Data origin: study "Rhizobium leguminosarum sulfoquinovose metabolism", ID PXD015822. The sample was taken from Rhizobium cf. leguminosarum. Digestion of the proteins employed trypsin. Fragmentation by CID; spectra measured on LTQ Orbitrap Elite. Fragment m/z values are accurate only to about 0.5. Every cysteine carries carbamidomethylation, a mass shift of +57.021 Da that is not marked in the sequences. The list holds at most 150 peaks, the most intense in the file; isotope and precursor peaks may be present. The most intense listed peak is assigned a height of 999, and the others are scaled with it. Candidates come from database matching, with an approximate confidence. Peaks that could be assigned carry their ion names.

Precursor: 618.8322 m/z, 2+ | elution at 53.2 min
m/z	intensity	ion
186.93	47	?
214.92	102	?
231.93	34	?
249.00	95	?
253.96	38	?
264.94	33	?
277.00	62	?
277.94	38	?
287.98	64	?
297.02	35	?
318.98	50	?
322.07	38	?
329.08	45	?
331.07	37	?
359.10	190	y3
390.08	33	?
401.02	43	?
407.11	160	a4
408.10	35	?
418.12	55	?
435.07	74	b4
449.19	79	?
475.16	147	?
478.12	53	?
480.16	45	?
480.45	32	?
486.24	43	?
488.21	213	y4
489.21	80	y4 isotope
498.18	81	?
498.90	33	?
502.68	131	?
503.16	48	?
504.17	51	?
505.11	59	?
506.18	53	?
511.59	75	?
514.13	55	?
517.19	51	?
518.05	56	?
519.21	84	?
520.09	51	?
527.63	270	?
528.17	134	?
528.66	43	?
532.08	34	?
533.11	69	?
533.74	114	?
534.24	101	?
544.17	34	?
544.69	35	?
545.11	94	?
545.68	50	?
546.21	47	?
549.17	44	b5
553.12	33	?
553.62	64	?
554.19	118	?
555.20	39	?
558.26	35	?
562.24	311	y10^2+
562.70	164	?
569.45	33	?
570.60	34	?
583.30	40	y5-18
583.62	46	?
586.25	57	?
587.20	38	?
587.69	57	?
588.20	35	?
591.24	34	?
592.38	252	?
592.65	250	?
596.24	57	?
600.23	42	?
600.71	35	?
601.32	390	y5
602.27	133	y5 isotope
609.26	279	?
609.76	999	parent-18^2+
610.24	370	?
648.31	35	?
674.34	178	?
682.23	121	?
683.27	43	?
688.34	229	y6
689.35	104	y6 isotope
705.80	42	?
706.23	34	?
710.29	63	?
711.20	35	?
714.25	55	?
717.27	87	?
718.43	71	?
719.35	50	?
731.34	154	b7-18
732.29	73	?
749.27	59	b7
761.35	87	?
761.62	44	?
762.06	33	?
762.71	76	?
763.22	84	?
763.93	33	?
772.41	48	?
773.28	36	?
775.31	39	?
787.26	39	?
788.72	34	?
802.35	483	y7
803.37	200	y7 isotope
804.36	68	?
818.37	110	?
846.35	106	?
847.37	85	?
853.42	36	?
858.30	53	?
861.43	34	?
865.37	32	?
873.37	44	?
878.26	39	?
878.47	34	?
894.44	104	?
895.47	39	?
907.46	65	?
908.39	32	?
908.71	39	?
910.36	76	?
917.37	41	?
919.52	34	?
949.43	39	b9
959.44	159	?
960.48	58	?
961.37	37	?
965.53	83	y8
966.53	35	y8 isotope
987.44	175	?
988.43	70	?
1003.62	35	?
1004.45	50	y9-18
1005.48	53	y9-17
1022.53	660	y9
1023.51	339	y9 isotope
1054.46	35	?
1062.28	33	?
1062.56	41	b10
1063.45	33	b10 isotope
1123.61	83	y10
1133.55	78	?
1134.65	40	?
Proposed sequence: LTGYNSLEALR (confidence 99%)
Chemical formula: C54H89N15O18; Monoisotopic mass: 1235.6510 Da; Mass error: -0.9 ppm; Cleavages seen: 10 of 10; From protein: histidine kinase (HLI17_16060, A0A7Y2R5L8); Location: 807-817; Order not shown by the fragments: none